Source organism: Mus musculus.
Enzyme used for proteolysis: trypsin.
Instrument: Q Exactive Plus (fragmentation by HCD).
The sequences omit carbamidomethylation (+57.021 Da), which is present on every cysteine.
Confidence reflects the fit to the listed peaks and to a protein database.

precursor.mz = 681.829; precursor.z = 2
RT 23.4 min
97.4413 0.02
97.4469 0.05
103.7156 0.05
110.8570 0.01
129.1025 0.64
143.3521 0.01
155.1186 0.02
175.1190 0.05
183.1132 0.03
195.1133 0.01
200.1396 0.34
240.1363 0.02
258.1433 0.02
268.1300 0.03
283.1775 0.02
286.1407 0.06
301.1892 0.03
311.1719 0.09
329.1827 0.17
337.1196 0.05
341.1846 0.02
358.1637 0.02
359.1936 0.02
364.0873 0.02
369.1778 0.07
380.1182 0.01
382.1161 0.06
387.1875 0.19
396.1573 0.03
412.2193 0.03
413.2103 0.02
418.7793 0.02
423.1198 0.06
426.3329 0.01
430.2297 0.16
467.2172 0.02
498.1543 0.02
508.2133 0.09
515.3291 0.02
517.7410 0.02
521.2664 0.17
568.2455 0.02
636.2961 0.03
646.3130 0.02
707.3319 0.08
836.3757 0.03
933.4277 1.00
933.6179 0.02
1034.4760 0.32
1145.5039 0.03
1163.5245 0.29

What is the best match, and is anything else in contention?
AKETPEADATSSR
Chance of being right: 0.99

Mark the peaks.
933.4277 -> y(9)+, 200.1396 -> b(2)+, 1034.4760 -> y(10)+, 1163.5245 -> y(11)+, 521.2664 -> y(5)+, 329.1827 -> b(3)+, 430.2297 -> b(4)+, 311.1719 -> b(3)-H2O+, 707.3319 -> y(7)+, 175.1190 -> y(1)+, 412.2193 -> b(4)-H2O+, 636.2961 -> y(6)+, 301.1892 -> a(3)+, 836.3757 -> y(8)+, 1145.5039 -> y(11)-H2O+, 183.1132 -> b(2)-NH3+, 240.1363 -> int. KE-H2O, 359.1936 -> int. KET, 646.3130 -> y(12)++, 467.2172 -> y(9)++, 517.7410 -> y(10)++, 341.1846 -> int. KET-H2O, 258.1433 -> int. KE

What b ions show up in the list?
b2, b3 and b4.

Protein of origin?
C-Jun-amino-terminal kinase-interacting protein 3 (Mapk8ip3, Q9ESN9), residues 761 to 773 (not unique: other genes encoding it, 1).